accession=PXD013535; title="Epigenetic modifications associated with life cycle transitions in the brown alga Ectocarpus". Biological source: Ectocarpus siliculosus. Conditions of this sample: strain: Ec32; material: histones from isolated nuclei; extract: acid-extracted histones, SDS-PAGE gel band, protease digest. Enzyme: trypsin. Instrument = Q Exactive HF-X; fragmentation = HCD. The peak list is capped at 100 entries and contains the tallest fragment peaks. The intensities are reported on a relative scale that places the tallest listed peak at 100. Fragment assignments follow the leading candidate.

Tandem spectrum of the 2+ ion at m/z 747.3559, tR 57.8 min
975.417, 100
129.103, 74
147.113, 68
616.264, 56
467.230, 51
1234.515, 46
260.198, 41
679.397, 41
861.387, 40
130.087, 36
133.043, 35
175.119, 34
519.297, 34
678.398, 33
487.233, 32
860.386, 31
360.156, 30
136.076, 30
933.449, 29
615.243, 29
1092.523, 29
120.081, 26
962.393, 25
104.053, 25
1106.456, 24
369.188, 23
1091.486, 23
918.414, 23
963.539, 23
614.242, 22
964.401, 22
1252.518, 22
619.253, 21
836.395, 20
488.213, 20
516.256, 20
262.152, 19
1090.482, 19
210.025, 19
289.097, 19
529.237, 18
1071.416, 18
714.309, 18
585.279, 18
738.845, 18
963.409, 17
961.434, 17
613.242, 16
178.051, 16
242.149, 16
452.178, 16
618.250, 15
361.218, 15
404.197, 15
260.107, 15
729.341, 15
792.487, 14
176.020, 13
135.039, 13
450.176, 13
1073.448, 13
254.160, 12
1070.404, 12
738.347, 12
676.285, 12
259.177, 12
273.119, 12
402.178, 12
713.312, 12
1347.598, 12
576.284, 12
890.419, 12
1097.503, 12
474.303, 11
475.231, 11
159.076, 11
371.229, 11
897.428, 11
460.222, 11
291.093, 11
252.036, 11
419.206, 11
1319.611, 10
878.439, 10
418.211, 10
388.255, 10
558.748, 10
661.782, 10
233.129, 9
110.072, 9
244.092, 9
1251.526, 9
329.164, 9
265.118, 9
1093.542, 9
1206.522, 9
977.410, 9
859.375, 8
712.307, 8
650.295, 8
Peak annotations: {"y1+": 147.113, "y2+": 260.198, "y3+": 388.255, "y4+": 519.297, "y7+": 878.439, "b4+": 529.237, "b5+": 616.264, "b6+": 713.312, "b7+": 860.386, "b8+": 975.417, "b8++": 488.213, "b9+": 1106.456, "b10+": 1234.515, "b11+": 1347.598, "y1-H2O+": 129.103, "y1-NH3+": 130.087, "y3-NH3+": 371.229, "a10+": 1206.522, "a11+": 1319.611, "precursor-H2O++": 738.347, "precursor-NH3++": 738.845, "int(PFD)": 360.156, "int(PFDMQ)": 619.253, "imm. M": 104.053, "imm. F": 120.081}
Leading candidate: [+42.0106]-SRNESPFDMQIK
Confidence in the match: confident, 98%
PTMs: acetylation on the N-terminus
Calculated mass: 1492.6980 Da
Precursor mass error: -0.5 ppm
Intensity explained: 37%
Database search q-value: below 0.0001
Protein match: Rab8A, RAB family GTPase (Rab8A, D7G0A4)
Protein positions: 2-13